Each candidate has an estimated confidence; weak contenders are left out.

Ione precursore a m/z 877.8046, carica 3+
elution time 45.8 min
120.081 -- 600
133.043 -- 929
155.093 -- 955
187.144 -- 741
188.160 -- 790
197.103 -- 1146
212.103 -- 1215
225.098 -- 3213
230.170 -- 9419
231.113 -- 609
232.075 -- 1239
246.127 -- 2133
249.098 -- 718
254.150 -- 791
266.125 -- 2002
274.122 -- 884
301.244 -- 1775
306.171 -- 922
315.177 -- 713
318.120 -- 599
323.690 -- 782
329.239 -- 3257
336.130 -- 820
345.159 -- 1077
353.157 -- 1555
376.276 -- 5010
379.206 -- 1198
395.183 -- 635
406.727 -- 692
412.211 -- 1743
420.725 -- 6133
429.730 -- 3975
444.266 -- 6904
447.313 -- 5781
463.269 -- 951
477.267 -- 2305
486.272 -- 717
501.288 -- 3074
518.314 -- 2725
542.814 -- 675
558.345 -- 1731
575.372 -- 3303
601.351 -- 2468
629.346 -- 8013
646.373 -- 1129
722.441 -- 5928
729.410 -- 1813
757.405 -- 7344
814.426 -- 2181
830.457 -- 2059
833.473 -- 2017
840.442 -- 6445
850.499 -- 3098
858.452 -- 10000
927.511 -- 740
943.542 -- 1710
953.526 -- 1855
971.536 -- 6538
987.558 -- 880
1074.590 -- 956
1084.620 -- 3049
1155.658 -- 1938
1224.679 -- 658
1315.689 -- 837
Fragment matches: 120.081: immonium F; 133.043: immonium C(cam); 197.103: internal SH-CO; 225.098: internal SH; 230.170: intact tag; 232.075: internal AC[+57.0215]; 246.127: internal C[+57.0215]I-CO; 266.125: internal HQ; 274.122: internal C[+57.0215]I; 301.244: a1; 329.239: b1; 345.159: internal IAC[+57.0215]; 353.157: internal SHQ; 376.276: y1; 444.266: b2; 447.313: y2; 501.288: b3; 558.345: y3-NH3; 575.372: y3; 601.351: a4; 629.346: b4; 722.441: y4; 729.410: a5; 757.405: b5; 830.457: a6; 833.473: y5-NH3; 840.442: b6-H2O; 850.499: y5; 858.452: b6; 943.542: a7; 953.526: b7-H2O; 971.536: b7; 987.558: y6; 1074.590: y7; 1084.620: b8; 1155.658: b9; 1315.689: b10
Candidates:
- [+229.1629]-VDGQQTIIAC[+57.0215]IESHQFQAK[+229.1629]	very strong
Mass error: +1.0 ppm
Share of listed intensity explained: 77%
Bond coverage: 17 of 18
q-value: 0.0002
Source protein: F-actin-capping protein subunit alpha-2 (Capza2, Q3T1K5)
Position in protein: 148-166
Organism: Rattus norvegicus
Observed mass: 2630.392 Da
Order not fixed by the main ion series: I11-E12

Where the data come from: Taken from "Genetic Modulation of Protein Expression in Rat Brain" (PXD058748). This one is from Rattus norvegicus. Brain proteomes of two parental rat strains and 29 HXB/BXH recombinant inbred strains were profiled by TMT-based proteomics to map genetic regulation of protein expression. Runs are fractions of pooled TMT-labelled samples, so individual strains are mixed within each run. The digest was prepared with trypsin. Instrument used: Orbitrap Fusion. Fragmentation used: HCD.